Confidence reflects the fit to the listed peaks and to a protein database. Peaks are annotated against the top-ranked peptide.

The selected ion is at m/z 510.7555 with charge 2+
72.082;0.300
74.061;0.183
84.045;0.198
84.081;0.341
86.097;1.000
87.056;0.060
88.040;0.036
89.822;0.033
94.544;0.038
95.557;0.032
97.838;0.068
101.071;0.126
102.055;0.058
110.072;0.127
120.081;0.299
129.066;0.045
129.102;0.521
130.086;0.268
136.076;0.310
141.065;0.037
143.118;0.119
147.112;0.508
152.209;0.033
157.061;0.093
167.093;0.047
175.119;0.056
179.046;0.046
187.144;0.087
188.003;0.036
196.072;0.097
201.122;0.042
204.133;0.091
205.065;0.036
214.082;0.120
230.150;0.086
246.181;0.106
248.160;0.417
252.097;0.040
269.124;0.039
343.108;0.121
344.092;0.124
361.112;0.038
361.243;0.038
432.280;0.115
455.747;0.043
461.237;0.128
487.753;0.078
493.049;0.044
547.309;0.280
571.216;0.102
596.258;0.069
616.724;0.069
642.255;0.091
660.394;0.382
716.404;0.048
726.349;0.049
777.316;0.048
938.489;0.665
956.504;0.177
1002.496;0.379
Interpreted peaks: y1 147.11, y2 248.16, y3 361.24, y4 432.28, y5 547.31, y6 660.39, b1 157.06, b2 214.08, b3 361.11, y1-H2O 129.10, y1-NH3 130.09, y2-H2O 230.15, b2-H2O 196.07, b3-H2O 343.11, b3-NH3 344.09, b5-H2O 571.22, b6-H2O 642.26, a1 129.07, internal GM(+15.99) 205.07, imm(T) 74.06, imm(Q-NH3) 84.05, imm(K-NH3) 84.08, imm(L/I) 86.10, imm(D) 88.04, imm(Q) 101.07
Sequence: (+27.99)-QGM(+15.99)IDALTK
Probability: 75%
Observed mass: 1019.496 Da

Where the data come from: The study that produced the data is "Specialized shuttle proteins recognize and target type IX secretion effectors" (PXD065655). Species of origin: Flavobacterium johnsoniae. Conditions of this sample: strain: CJ1827 (streptomycin-resistant derivative of ATCC 17061); material: cell lysate; medium: Casitone Yeast Extract (CYE); extract: anti-GFP co-immunoprecipitation after DSSO cross-linking. The proteins were cleaved with trypsin. Instrument = Q Exactive Plus. Fragment peaks have been charge-reduced to 1+ wherever their charge could be determined.